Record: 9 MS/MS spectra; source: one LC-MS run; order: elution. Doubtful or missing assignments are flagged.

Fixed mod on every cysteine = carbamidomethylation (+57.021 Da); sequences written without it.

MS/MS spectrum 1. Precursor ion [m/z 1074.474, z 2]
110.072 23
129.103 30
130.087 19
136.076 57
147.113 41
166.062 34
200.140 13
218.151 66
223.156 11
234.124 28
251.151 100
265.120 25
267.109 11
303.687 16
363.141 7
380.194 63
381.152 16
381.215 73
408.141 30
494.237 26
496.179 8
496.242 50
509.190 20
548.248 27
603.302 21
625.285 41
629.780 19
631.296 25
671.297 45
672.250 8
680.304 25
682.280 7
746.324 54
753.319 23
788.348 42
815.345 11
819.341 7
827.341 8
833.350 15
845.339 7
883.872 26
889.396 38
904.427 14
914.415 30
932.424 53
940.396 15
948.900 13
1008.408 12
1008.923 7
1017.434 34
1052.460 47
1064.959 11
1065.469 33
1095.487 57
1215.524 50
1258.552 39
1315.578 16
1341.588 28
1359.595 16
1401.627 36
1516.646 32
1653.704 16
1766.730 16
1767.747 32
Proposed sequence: IHENHDSVYYTYEDYAK as its M+1 isotope, 0.99
Protein: A-kinase anchor protein 11 (AKAP11, Q9UKA4)
Residues: 477-493
Assigned peaks:
ion	m/z
Imm-H	110.072
y1-H2O	129.103
y1-NH3	130.087
Imm-Y	136.076
y1	147.113
y2-H2O	200.140
y2	218.151
a2	223.156
b2	251.151
internal-YT	265.120
internal-HE	267.109
internal-HEN-H2O	363.141
b3	380.194
internal-HEN	381.152
y3	381.215
internal-YED	408.141
b4	494.237
internal-ENHD	496.179
y4	496.242
internal-TYED	509.190
b9^2	548.248
a5	603.302
y5	625.285
b10^2	629.780
b5	631.296
b11-H2O^2	671.297
b11^2	680.304
b6	746.324
b12-NH3^2	753.319
y6	788.348
b7-H2O	815.345
b7	833.350
b14^2	883.872
y7	889.396
a8	904.427
b8-H2O	914.415
b8	932.424
y15-NH3^2	940.396
y15^2	948.900
y16-NH3^2	1008.923
y16^2	1017.434
y8	1052.460
precursor-H2O^2	1064.959
precursor-NH3^2	1065.469
b9	1095.487
y9	1215.524
b10	1258.552
b11-H2O	1341.588
b11	1359.595
y11	1401.627
y12	1516.646
y13	1653.704
b14	1766.730
y14	1767.747

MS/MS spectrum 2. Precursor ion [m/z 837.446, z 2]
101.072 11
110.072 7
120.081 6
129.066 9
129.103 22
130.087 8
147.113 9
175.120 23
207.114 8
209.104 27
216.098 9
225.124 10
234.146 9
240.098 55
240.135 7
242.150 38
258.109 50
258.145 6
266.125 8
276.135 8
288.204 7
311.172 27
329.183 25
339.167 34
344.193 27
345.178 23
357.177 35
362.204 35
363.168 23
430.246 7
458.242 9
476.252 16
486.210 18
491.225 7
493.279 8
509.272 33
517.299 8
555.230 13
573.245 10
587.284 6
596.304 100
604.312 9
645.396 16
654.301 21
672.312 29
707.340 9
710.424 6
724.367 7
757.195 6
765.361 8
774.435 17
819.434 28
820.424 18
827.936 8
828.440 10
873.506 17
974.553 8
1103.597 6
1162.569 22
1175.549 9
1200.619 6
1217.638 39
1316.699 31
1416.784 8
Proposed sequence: EQVVNETVEKLEQK as its M+1 isotope, 0.99
Protein: Next to BRCA1 gene 1 protein (NBR1, Q14596)
Residues: 163-176
Assigned peaks:
ion	m/z
Imm-Q	101.072
y1-H2O	129.103
y1-NH3	130.087
y1	147.113
b2-H2O	240.098
b2	258.109
y2-NH3	258.145
a3	329.183
b3-H2O	339.167
b3	357.177
y4	517.299
y5	645.396
y6	774.435
precursor-H2O^2	827.936
precursor-H2O^2+i	828.440
y7	873.506
y8	974.553
y9	1103.597
y10-NH3	1200.619
y10	1217.638
y11	1316.699

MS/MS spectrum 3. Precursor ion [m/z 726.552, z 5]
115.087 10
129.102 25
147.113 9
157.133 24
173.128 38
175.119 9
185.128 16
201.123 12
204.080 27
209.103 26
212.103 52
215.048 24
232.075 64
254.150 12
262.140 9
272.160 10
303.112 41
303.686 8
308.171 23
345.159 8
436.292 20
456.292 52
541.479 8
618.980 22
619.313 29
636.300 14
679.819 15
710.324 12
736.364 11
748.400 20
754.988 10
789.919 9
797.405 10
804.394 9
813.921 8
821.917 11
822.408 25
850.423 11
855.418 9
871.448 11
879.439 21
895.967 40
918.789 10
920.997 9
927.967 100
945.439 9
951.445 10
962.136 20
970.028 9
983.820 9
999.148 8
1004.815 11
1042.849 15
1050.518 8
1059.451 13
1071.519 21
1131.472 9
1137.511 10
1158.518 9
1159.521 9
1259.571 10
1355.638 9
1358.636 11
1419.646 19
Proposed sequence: ACALSIEESCR[+0.9840]PGDKVPPIKPNAGEESVM[+15.9949]NLDK, 0.25; or ACALSIEESCRPGDKVPPIKPNAGEESVM[+15.9949]NLDK as its M+1 isotope, 0.10
The extra dalton could be deamidation or an isotope peak.
Assigned peaks, taking the likeliest candidate:
ion	m/z
y1-H2O	129.102
y1	147.113
a2	204.080
b2	232.075
internal-ALS-H2O	254.150
y2	262.140
internal-ALS	272.160
b3	303.112
internal-CAL	345.159
internal-PPIK	436.292
y17^3	618.980
y17^3+i	619.313
y5	636.300
y13^2	710.324
y7-H2O	804.394
y15-H2O^2	821.917
y7	822.408
b24^3	850.423
y16^2	879.439
y17-CH4SO^2	895.967
y17^2	927.967
y8	951.445
y26^3	962.136
y28^3	1042.849
y10	1137.511
y13-CH4SO	1355.638
y13	1419.646

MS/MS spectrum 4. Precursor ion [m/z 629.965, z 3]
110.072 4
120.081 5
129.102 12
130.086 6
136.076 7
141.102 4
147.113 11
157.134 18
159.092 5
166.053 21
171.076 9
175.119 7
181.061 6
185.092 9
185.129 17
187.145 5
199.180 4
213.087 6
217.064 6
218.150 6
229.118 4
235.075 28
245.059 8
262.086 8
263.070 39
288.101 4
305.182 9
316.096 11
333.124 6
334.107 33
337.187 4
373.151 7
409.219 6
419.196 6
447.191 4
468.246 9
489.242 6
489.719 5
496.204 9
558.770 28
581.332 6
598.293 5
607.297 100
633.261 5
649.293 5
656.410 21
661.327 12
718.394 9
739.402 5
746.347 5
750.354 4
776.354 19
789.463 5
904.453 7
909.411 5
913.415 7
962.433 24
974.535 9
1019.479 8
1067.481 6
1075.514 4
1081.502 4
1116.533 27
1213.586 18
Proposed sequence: N[+0.9840]M[+15.9949]AILDPPDADHLYSAK, 0.98
Protein: Cell division cycle and apoptosis regulator protein 1 (CCAR1, Q8IX12)
Residues: 432-448
Assigned peaks:
ion	m/z
Imm-H	110.072
y1-H2O	129.102
y1-NH3	130.086
Imm-Y	136.076
y1	147.113
internal-AI-CO	157.134
internal-DP-CO	185.092
internal-AI	185.129
internal-DP	213.087
y2	218.150
internal-LD	229.118
a2	235.075
b2-H2O	245.059
b2	263.070
y3	305.182
b3-H2O	316.096
b3	334.107
a4	419.196
b4	447.191
y4	468.246
internal-PPDAD	496.204
y10^2	558.770
y5	581.332
y11-H2O^2	598.293
y11^2	607.297
internal-PPDADH	633.261
internal-PDADHL	649.293
y6	718.394
y8	904.453
y9	1019.479
y10	1116.533
y11	1213.586

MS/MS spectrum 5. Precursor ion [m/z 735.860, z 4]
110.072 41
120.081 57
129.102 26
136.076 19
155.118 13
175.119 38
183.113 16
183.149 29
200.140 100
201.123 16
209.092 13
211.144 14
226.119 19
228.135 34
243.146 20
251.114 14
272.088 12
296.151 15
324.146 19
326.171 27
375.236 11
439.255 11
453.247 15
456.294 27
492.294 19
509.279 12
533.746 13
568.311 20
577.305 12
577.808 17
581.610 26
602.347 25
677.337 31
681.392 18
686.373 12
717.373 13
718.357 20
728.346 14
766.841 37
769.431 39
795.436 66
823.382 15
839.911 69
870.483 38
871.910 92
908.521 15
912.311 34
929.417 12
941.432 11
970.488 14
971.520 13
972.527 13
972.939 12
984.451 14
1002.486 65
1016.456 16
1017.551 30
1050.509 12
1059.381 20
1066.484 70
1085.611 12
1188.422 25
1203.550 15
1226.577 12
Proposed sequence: NINKPLDISSDPLNQSHPSGM[+15.9949]LCVMR as its M+1 isotope, 0.65; or NINKPLDISSDPLNQSHPSGMLCVM[+15.9949]R as its M+1 isotope, 0.25
Localization is not certain.
Protein: A-kinase anchor protein 11 (AKAP11, Q9UKA4)
Residues: 103-128
Assigned peaks, taking the likeliest candidate:
ion	m/z
Imm-H	110.072
y1	175.119
a2	200.140
b2	228.135
internal-PLD	326.171
internal-PLDI	439.255
b4-NH3	453.247
y9^2	533.746
y15^3	581.610
internal-PLNQSH	677.337
y13^2	766.841
b7	795.436
y14^2	823.382
y15-CH4SO^2	839.911
y15^2	871.910
b8	908.521
y16^2	929.417
y17^2	972.939
y18-CH4SO^2	984.451
y9-CH4SO	1002.486
y18^2	1016.456
y9	1066.484
y10	1203.550
y22-H2O^2	1226.577

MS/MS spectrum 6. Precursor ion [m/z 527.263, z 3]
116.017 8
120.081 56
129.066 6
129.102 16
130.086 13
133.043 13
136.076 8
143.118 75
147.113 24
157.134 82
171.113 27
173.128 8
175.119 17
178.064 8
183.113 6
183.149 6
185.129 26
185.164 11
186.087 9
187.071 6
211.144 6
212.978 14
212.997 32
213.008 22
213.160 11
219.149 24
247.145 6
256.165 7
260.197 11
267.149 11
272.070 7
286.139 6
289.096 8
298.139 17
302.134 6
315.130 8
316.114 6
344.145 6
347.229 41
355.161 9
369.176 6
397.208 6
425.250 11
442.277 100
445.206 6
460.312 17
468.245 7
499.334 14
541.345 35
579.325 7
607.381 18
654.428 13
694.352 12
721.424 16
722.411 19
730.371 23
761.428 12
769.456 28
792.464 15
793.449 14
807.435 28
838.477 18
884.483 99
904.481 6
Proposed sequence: AIANECQAN[+0.9840]FISIK, 0.70; or AIAN[+0.9840]ECQANFISIK, 0.20
Localization is not certain.
Assigned peaks, taking the likeliest candidate:
ion	m/z
Imm-F	120.081
y1-H2O	129.102
y1-NH3	130.086
Imm-C(cam)	133.043
y1	147.113
a2	157.134
b2	185.129
b3	256.165
y2	260.197
internal-ANE	315.130
y3	347.229
y4	460.312
y5	607.381
y6	722.411
y7	793.449
y8-NH3	904.481

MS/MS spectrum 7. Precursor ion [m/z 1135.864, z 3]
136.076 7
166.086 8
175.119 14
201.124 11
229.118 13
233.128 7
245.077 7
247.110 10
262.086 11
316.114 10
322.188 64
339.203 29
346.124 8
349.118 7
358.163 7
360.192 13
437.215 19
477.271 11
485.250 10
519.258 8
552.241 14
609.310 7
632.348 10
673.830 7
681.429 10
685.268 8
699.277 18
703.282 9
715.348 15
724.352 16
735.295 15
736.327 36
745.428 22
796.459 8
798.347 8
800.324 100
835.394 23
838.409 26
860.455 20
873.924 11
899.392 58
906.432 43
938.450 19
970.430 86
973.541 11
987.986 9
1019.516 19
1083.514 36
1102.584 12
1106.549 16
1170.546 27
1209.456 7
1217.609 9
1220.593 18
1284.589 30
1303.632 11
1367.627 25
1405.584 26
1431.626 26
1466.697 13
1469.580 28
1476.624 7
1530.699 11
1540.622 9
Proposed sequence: KKM[+15.9949]DLIDLEDETIDAEVMNSLAVTM[+31.9898]DDFR, 0.60; or KKM[+15.9949]DLIDLEDETIDAEVM[+31.9898]NSLAVTMDDFR, 0.25
Localization is not certain.
Assigned peaks, taking the likeliest candidate:
ion	m/z
y1	175.119
internal-DAE	316.114
y2	322.188
internal-DET	346.124
internal-DLE	358.163
y3	437.215
b4	519.258
y4	552.241
b10^2	609.310
b5	632.348
b11^2	673.830
b6-CH4SO	681.429
b12-H2O^2	715.348
b12^2	724.352
b6	745.428
b7-CH4SO	796.459
b14^2	838.409
b7	860.455
b15^2	873.924
b16^2	938.450
b8	973.541
b17^2	987.986
b9	1102.584
b10	1217.609
y12	1431.626
y13	1530.699

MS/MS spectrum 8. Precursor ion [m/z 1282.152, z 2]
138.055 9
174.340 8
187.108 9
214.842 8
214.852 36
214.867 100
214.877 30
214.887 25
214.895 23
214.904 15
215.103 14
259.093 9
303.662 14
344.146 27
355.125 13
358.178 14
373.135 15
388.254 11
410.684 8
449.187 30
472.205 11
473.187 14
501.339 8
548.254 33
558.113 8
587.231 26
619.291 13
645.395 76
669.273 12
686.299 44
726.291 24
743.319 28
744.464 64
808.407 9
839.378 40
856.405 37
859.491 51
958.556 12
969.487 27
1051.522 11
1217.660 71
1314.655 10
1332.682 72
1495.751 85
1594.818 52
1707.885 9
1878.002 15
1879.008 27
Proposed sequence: DVEENVGLIVYN[+0.9840]GAMVDVGSLLQK, 0.99
Protein: Cell division cycle and apoptosis regulator protein 1 (CCAR1, Q8IX12)
Residues: 1017-1040
Assigned peaks:
ion	m/z
a2	187.108
b2	215.103
internal-EE	259.093
b3	344.146
internal-EEN-H2O	355.125
internal-EEN	373.135
y3	388.254
internal-VEEN	472.205
b4	473.187
y4	501.339
b5	587.231
y6	645.395
b6-NH3	669.273
b6	686.299
b7-NH3	726.291
b7	743.319
y7	744.464
b8-NH3	839.378
b8	856.405
y8	859.491
y9	958.556
b9	969.487
b10-NH3	1051.522
y12	1217.660
y13	1332.682
y14	1495.751
y15	1594.818
y16	1707.885
y18	1878.002
y18+i	1879.008

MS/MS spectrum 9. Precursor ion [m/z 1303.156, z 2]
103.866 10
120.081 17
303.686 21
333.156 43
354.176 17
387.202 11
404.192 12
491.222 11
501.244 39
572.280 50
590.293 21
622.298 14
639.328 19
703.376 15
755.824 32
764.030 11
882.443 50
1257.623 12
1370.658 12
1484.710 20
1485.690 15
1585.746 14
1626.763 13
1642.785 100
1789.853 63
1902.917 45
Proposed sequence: NAFASVILFGTNNSSSISGVW[+31.9898]VFR, 0.40
Assigned peaks:
ion	m/z
Imm-F	120.081
b3	333.156
b4	404.192
b5	491.222
b6-H2O	572.280
b6	590.293
y4-NH3	622.298
y4	639.328
b7	703.376
y7	882.443
y12	1370.658
y13	1484.710
y14	1585.746
y15	1642.785
y16	1789.853
y17	1902.917

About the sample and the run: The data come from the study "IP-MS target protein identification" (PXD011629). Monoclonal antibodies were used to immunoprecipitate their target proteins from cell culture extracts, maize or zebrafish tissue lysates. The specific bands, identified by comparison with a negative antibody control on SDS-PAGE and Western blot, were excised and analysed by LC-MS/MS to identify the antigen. Sample conditions: material: SDS-PAGE gel band of immunoprecipitate; treatment: immunoprecipitation with monoclonal antibody; extract: antibody pull-down, in-gel digest. For digestion, trypsin was used. Fragmented by HCD.